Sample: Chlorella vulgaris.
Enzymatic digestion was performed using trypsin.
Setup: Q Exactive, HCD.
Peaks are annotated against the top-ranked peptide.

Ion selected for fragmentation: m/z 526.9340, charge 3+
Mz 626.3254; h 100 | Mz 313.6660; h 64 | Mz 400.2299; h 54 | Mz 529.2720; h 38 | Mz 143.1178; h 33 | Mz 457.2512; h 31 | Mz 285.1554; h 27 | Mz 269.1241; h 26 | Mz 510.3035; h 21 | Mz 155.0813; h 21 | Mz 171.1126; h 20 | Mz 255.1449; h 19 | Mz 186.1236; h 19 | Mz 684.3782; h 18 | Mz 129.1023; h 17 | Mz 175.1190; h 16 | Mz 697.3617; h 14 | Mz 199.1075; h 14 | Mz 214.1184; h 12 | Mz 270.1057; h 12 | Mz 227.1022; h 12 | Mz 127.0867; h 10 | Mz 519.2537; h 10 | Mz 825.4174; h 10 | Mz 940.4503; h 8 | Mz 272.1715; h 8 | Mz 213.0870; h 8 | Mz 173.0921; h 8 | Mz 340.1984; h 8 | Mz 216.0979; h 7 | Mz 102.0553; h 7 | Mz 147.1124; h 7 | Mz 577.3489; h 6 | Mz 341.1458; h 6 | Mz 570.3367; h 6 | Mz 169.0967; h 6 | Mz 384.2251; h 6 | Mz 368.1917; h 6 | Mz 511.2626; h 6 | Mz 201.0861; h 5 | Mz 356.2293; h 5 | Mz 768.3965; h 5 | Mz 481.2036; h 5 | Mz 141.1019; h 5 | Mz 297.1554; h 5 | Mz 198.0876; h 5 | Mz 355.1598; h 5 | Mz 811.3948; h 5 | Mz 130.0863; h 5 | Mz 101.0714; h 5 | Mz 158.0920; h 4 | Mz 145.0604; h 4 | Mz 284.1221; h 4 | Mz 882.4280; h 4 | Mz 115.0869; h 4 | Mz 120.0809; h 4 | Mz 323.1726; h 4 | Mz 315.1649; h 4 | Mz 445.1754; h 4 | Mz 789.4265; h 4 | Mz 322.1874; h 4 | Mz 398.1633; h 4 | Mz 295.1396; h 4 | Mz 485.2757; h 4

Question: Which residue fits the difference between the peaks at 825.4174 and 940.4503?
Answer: The gap comes to 115.0329. The residue that fits is asparagine (N) with deamidation, residue mass 115.0269.

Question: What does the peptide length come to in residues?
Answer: Number of residues: 17.

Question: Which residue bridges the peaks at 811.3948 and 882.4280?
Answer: Peak-to-peak difference 71.0332; matches alanine (A), residue mass 71.0371.

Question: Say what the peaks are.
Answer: y1+ at 175.1190; y2+ at 272.1715; y4+ at 400.2299; y5+ at 529.2720; y6+ at 626.3254; y6++ at 313.6660; y7+ at 697.3617; y8+ at 768.3965; y9+ at 825.4174; y10+ at 940.4503; y11++ at 519.2537; b2+ at 171.1126; b3+ at 285.1554; b4+ at 384.2251; b5+ at 485.2757; b9+ at 811.3948; b10+ at 882.4280; y1-NH3+ at 158.0920; y2-NH3+ at 255.1449; y5-H2O+ at 511.2626; a2+ at 143.1178; a4+ at 356.2293; int(GP-CO) at 127.0867; int(AP-CO) at 141.1019; int(GP) at 155.0813; int(AP) at 169.0967; int(VN-CO) at 186.1236; int(PE-CO) at 199.1075; int(PN(deam)) at 213.0870; int(VN) at 214.1184; int(PE) at 227.1022; int(GPN(deam)) at 270.1057; int(PEG) at 284.1221; int(GAAP) at 297.1554; int(NVT) at 315.1649; int(PN(deam)GA) at 341.1458; int(APEG) at 355.1598; E immonium at 102.0553

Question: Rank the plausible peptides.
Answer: AVNVTGPN(deam)GAAPEGAPR (confidence 0.98)